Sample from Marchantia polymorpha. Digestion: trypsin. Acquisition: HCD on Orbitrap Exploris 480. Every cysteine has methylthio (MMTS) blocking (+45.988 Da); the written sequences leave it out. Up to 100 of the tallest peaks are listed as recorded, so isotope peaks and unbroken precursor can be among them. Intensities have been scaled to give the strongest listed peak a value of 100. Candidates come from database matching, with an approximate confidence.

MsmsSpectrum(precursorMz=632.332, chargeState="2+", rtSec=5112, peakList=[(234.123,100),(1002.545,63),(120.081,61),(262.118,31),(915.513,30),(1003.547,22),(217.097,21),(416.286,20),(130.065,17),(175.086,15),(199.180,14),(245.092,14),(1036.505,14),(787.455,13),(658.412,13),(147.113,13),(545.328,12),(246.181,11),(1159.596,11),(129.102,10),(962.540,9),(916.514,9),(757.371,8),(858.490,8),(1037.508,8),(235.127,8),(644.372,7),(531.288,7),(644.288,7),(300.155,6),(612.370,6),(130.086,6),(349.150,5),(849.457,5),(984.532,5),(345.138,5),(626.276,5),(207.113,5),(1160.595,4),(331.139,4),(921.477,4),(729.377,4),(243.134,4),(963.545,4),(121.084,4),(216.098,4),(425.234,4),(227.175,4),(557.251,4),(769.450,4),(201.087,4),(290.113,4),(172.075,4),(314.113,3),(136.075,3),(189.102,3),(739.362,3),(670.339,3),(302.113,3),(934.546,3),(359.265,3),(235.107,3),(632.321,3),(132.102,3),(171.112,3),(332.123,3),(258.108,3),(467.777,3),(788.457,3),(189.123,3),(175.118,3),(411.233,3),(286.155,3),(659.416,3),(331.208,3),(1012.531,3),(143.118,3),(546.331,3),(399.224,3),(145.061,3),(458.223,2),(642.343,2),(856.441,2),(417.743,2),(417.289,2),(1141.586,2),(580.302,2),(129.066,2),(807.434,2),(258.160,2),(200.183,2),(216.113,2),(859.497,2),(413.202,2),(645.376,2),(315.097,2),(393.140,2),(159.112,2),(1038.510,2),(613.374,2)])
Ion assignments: 147.113 is y_1; 246.181 is y_2; 359.265 is y_3; 416.286 is y_4; 545.328 is y_5; 658.412 is y_6; 787.455 is y_7; 858.490 is y_8; 915.513 is y_9; 1002.545 is y_10; 262.118 is b_2; 349.150 is b_3; 129.102 is y_1-H2O; 130.086 is y_1-NH3; 769.450 is y_7-H2O; 984.532 is y_10-H2O; 245.092 is b_2-NH3; 331.139 is b_3-H2O; 332.123 is b_3-NH3; 234.123 is a_2; 129.066 is internal GA; 143.118 is internal GL-CO; 145.061 is internal SG; 171.112 is internal GL; 201.087 is internal AE; 207.113 is internal FS-CO; 216.098 is internal SGA; 217.097 is internal FS-H2O; 235.107 is internal FS; 243.134 is internal EL; 258.108 is internal GAE; 300.155 is internal LEG; 345.138 is internal SGAE; 399.224 is internal EGLV; 120.081 is F immonium; 121.084 is F immonium iso1; 235.127 is a_2 iso1; 417.289 is y_4 iso1; 546.331 is y_5 iso1; 659.416 is y_6 iso1; 788.457 is y_7 iso1; 859.497 is y_8 iso1; 916.514 is y_9 iso1; 1003.547 is y_10 iso1
Assignment: NFSGAELEGLVK
ID confidence: 99%
Molecular formula: C56H90N14O19; Calculated mass: 1262.6507 Da; Bonds covered: 10 of 11; Measured neutral mass: 1262.649 Da